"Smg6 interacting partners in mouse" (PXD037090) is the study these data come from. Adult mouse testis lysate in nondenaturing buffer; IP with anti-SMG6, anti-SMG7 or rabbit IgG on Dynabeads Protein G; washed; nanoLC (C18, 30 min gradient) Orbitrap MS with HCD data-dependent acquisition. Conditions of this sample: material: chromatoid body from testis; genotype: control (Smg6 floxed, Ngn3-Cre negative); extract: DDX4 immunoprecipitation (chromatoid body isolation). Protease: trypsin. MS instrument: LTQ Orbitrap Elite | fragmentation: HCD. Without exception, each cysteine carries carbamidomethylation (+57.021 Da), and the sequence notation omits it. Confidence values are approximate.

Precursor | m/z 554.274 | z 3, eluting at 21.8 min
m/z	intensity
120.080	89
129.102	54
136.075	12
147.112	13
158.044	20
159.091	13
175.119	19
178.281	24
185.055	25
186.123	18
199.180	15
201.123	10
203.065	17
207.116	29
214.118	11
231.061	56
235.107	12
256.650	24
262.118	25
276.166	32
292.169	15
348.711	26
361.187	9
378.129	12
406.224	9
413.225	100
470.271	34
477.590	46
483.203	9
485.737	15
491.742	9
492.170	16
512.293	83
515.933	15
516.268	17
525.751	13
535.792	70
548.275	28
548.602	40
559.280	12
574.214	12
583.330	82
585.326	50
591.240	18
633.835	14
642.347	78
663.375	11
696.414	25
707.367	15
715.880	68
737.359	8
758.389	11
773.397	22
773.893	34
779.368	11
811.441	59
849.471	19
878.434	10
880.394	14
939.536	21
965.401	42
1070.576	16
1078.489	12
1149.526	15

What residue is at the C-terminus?
Arginine, symbol R.

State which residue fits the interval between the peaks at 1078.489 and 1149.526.
Difference 71.037, in line with alanine (A) (residue mass 71.037).

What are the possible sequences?
N[Deamidated]DFNVMKDLAVHTR, confident, 99%

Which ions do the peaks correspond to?
175.12: y1 +R, 276.17: y2 +T, 413.23: y3 +H, 207.12: y3²⁺, 512.29: y4 +V, 256.65: y4²⁺, 583.33: y5 +A, 292.17: y5²⁺, 696.41: y6 +L, 348.71: y6²⁺, 811.44: y7 +D, 406.22: y7²⁺, 939.54: y8 +K, 470.27: y8²⁺, 1070.58: y9 +M, 535.79: y9²⁺, 585.33: y10²⁺ +V, 642.35: y11²⁺ +N, 715.88: y12²⁺ +F, 477.59: y12³⁺, 773.40: y13²⁺ +D, 515.93: y13³⁺, 231.06: b2 +N[Deamidated]D, 378.13: b3 +F, 492.17: b4 +N, 591.24: b5 +V, 965.40: b8 +MKD, 483.20: b8²⁺, 1078.49: b9 +L, 1149.53: b10 +A, 633.84: y11-NH3²⁺, 707.37: y12-NH3²⁺, 574.21: b5-NH3, 203.07: a2, 548.28: parent-H2O³⁺, 548.60: parent-NH3³⁺, 186.12: int NV-CO, 214.12: int NV, 262.12: int FN, 361.19: int FNV, 120.08: immonium F, 516.27: y13³⁺+i, 773.89: y13²⁺+i